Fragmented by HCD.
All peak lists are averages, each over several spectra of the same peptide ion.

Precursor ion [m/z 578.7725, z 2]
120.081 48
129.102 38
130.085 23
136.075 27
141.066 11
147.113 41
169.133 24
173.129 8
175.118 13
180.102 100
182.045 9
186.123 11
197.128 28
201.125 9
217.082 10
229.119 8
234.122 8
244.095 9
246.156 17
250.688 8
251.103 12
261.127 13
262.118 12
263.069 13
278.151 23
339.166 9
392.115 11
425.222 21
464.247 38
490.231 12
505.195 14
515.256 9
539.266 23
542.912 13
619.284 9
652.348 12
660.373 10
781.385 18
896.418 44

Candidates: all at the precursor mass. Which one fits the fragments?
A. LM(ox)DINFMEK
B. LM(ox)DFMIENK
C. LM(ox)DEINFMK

LM(ox)DEINFMK, listed as C.

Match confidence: confident
Matched peaks: 147.11 -> y1, 278.15 -> y2, 425.22 -> y3, 539.27 -> y4, 652.35 -> y5, 781.39 -> y6, 896.42 -> y7, 261.13 -> b2, 505.20 -> b4, 129.10 -> y1-H2O, 130.09 -> y1-NH3, 197.13 -> b2-CH4SO, 392.12 -> int. M(ox)DE, 120.08 -> imm F